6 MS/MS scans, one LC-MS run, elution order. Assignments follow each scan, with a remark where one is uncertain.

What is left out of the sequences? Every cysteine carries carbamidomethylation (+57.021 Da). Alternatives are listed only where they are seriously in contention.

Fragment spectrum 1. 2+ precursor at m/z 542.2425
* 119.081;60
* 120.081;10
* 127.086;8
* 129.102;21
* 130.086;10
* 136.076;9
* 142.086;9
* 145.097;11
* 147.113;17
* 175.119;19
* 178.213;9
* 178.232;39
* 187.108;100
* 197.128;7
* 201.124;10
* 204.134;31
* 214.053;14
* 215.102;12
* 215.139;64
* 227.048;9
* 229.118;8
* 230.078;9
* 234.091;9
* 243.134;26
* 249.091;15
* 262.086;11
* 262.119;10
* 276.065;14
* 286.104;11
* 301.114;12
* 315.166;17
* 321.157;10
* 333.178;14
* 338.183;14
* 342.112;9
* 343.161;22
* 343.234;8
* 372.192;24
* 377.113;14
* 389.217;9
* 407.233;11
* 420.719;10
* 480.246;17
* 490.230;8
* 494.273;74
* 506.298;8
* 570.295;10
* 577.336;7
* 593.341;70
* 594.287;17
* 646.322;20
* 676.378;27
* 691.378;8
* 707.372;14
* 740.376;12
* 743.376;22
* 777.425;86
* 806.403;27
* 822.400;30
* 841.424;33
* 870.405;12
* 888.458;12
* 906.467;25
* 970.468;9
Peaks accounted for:
147.113: y1
204.134: y2
333.178: y3
480.246: y4
594.287: y5
707.372: y6
822.400: y7
262.086: b2
377.113: b3
129.102: y1-H2O
130.086: y1-NH3
187.108: y2-NH3
315.166: y3-H2O
234.091: a2
343.161: internal DIN
490.230: internal DINF
120.081: imm(F)
Proposed peptide: TCDINFEGK
Chance of being right: 0.99
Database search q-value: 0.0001
Probable second peptide in the scan: LETM[Oxidation]VGVYR (2+, m/z 542.28): y1 175.119, b2 243.134, y2 338.183, y4 494.273, y5 593.341, y6 740.376, y7 841.424, y8 970.468

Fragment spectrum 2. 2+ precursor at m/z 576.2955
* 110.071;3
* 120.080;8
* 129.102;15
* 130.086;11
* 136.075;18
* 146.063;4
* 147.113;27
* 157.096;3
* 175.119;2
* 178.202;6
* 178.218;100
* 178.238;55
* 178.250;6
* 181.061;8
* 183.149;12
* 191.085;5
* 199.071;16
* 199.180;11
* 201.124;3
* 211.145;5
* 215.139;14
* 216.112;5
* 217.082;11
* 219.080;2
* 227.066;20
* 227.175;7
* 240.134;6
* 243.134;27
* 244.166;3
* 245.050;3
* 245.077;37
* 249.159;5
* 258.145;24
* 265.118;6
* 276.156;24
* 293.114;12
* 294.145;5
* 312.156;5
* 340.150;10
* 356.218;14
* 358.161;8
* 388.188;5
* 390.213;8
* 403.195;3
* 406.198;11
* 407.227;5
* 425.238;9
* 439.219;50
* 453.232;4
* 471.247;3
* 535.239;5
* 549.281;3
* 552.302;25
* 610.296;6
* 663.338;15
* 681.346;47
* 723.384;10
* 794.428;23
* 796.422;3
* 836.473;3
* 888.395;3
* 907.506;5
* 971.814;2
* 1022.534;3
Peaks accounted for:
147.113: y1
276.156: y2
439.219: y3
552.302: y4
681.346: y5
794.428: y6
907.506: y7
1022.534: y8
245.077: b2
358.161: b3
471.247: b4
129.102: y1-H2O
130.086: y1-NH3
258.145: y2-H2O
663.338: y5-H2O
227.066: b2-H2O
340.150: b3-H2O
453.232: b4-H2O
217.082: a2
199.180: internal LI-CO
215.139: internal IE-CO
227.175: internal LI
243.134: internal IE
265.118: internal YE-CO
293.114: internal YE
356.218: internal LIE
388.188: internal EIY-H2O
406.198: internal EIY
535.239: internal EIYE
136.075: imm(Y)
Proposed peptide: EDLIEIYEK
Chance of being right: 0.99
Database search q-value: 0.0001

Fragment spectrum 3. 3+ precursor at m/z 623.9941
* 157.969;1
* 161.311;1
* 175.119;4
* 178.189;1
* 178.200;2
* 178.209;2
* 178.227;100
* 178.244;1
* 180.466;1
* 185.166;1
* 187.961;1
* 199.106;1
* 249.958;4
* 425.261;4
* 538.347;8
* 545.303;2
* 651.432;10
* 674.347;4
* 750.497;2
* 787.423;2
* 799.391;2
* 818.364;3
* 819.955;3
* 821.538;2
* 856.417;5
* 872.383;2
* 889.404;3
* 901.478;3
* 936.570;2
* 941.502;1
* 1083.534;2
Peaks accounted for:
175.119: y1
545.303: y4
674.347: y5
787.423: y6
901.478: y7
799.391: b7
856.417: b8
1083.534: b10
Proposed peptide: LRGEDLDGLNLEELQR
Chance of being right: 0.90
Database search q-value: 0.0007

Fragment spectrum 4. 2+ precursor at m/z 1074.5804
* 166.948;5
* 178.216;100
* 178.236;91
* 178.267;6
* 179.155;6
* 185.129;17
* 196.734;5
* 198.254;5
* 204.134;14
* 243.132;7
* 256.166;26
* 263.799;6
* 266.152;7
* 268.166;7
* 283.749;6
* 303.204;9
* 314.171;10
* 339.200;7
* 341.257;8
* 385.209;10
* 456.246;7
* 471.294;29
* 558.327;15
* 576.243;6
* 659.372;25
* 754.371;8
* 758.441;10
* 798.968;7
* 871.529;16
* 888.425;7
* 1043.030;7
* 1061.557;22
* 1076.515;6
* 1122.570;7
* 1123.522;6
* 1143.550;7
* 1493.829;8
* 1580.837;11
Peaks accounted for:
204.134: y2
303.204: y3
471.294: y5
558.327: y6
659.372: y7
758.441: y8
871.529: y9
185.129: b2
256.166: b3
268.166: internal PAV
314.171: internal ALE
385.209: internal AALE
Proposed peptide: LAALEASGSTNYVLVTSPAVGK
Chance of being right: 0.90
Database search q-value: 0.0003

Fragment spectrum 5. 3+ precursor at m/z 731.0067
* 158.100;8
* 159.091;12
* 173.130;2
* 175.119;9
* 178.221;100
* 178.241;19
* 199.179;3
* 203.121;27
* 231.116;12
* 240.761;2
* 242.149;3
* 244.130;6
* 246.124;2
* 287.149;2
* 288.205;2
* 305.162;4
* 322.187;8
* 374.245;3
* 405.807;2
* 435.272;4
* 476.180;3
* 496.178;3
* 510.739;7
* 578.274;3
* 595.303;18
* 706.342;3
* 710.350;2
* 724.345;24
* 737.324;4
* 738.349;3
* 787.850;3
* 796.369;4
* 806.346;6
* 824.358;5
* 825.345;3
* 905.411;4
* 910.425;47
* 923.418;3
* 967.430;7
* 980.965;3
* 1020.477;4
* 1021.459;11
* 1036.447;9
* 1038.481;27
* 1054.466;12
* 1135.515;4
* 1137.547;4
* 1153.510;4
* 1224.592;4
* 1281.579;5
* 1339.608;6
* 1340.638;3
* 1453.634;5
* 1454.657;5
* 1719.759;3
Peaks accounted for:
175.119: y1
322.187: y2
435.272: y3
595.303: y4
724.345: y5
910.425: y6
1038.481: y7
1137.547: y8
1224.592: y9
1339.608: y10
1453.634: y11
1719.759: y13
980.965: y15²⁺
231.116: b2
738.349: b6
967.430: b8
1054.466: b9
1153.510: b10
1281.579: b11
305.162: y2-NH3
578.274: y4-NH3
706.342: y5-H2O
1020.477: y7-H2O
1021.459: y7-NH3
510.739: y7-H2O²⁺
1036.447: b9-H2O
1135.515: b10-H2O
203.121: a2
242.149: internal LQ
496.178: internal EHND
159.091: imm(W)
Proposed peptide: MVLQEHNDSVQWECLFR
Chance of being right: 0.99
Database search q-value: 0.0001

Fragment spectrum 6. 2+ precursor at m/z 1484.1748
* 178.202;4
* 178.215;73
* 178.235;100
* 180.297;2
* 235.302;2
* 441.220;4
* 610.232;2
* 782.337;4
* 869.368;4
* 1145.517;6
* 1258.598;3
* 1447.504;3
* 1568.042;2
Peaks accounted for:
441.220: y3
782.337: y6
869.368: y7
1145.517: y9
1258.598: y10
Proposed peptide: VGWSDEISPENGFQYIYLSPEDHER
Chance of being right: 0.60
Competing matches: anything else (0.40)

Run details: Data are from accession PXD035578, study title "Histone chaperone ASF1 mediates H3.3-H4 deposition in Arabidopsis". Sample species: Arabidopsis thaliana. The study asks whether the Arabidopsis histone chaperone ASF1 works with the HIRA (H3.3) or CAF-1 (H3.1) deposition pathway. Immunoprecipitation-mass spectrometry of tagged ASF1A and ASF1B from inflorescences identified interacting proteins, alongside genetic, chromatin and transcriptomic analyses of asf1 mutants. Sample conditions: strain: Col-0; method: IP-MS, 140 min gradient, Orbitrap. Peptides were produced with trypsin as the protease. Tandem mass spectra were obtained by HCD.